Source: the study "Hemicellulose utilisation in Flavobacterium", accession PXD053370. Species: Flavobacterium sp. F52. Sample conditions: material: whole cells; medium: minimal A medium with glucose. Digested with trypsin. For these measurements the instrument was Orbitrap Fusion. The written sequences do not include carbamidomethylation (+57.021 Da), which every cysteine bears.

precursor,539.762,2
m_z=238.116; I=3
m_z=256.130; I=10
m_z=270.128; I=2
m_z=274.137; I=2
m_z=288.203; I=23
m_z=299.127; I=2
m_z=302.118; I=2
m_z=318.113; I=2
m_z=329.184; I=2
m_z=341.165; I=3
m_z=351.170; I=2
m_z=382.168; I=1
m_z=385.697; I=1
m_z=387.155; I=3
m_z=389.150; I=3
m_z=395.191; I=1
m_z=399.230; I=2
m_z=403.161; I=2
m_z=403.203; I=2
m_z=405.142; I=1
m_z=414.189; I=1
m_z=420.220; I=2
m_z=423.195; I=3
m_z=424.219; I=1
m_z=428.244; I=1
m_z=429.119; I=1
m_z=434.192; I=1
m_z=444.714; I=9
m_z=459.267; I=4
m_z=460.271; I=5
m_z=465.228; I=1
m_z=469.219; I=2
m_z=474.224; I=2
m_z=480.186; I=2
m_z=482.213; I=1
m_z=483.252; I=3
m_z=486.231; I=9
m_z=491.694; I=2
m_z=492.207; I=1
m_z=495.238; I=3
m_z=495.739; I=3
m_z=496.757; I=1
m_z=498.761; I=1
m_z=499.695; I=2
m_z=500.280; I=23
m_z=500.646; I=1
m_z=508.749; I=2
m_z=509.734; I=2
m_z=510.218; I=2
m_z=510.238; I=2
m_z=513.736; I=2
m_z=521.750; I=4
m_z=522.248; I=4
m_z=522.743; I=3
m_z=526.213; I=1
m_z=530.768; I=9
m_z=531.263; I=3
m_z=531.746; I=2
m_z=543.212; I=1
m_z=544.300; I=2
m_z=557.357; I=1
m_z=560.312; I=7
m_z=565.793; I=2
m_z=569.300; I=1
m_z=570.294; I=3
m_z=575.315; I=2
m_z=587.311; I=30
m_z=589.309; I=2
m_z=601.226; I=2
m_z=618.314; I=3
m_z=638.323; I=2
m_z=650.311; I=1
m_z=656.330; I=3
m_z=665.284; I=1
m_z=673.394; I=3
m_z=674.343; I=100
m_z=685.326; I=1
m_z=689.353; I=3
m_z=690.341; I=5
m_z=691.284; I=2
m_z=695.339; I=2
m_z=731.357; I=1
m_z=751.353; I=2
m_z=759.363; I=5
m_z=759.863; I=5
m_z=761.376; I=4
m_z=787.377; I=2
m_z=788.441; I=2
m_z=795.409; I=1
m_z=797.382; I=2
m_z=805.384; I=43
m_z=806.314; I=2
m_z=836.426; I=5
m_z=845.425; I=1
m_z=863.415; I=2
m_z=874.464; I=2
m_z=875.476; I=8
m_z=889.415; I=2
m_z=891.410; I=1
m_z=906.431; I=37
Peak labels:
674.343: y6
805.384: y7
906.431: y8
587.311: y5
500.280: y4
288.203: y2
256.130: b3-H2O
444.714: y8-H2O²⁺
483.252: y4-NH3
495.739: y9-H2O²⁺ M+1
495.238: y9-H2O²⁺
656.330: y6-H2O
403.161: int. MSSP
787.377: y7-H2O
274.137: b3
889.415: y8-NH3
492.207: b5
569.300: y5-H2O
Hits:
- ATTMSSPDIR, probability 0.99
Elemental formula: C43H75N13O17S
Monoisotopic mass: 1077.5125 Da
Matched intensity: 60%
Backbone bonds with an ion: 6 of 9
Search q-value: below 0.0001
Order taken from the database: A1-T2, P7-D8, I9-R10